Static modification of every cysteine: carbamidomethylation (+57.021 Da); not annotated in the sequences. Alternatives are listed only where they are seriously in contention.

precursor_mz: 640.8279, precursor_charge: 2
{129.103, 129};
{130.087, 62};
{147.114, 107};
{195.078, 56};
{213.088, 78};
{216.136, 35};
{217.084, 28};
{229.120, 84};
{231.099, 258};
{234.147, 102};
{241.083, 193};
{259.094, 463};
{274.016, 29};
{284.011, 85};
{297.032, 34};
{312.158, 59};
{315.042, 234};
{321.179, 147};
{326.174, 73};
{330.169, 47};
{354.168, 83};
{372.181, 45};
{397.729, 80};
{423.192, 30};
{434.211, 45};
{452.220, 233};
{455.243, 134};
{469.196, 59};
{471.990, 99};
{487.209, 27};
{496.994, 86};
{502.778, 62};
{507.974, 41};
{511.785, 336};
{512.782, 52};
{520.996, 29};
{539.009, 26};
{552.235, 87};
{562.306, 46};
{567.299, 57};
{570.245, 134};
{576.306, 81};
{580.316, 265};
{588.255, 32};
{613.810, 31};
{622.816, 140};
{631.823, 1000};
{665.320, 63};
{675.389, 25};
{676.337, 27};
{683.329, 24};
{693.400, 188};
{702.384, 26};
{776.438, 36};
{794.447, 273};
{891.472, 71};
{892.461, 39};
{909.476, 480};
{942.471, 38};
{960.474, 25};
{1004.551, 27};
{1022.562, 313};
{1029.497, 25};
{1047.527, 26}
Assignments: 147.114 -> y1 +K | 234.147 -> y2 +S | 321.179 -> y3 +S | 452.220 -> y4 +M | 580.316 -> y5 +K | 693.400 -> y6 +L | 794.447 -> y7 +T | 397.729 -> y7(2+) | 909.476 -> y8 +D | 455.243 -> y8(2+) | 1022.562 -> y9 +I | 511.785 -> y9(2+) | 576.306 -> y10(2+) +E | 259.094 -> b2 +EE | 372.181 -> b3 +I | 487.209 -> b4 +D | 588.255 -> b5 +T | 960.474 -> b8 +LKM | 129.103 -> y1-H2O | 130.087 -> y1-NH3 | 216.136 -> y2-H2O | 434.211 -> y4-H2O | 562.306 -> y5-H2O | 675.389 -> y6-H2O | 776.438 -> y7-H2O | 891.472 -> y8-H2O | 1004.551 -> y9-H2O | 502.778 -> y9-H2O(2+) | 567.299 -> y10-H2O(2+) | 241.083 -> b2-H2O | 354.168 -> b3-H2O | 469.196 -> b4-H2O | 570.245 -> b5-H2O | 683.329 -> b6-H2O | 942.471 -> b8-H2O | 1029.497 -> b9-H2O | 231.099 -> a2 | 631.823 -> precursor-H2O(2+) | 217.084 -> int. DT | 229.120 -> int. ID | 312.158 -> int. IDT-H2O | 330.169 -> int. IDT
Proposed sequence: EEIDTLKMSSK - firm, 99%
Formula: C53H93N13O21S; Calculated mass: 1279.6330 Da; Error: +6.5 ppm; Explained intensity: 81%; Order not shown by the fragments: none

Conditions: The material is from Homo sapiens. Cleavage enzyme: trypsin. Fragment ions were generated by HCD.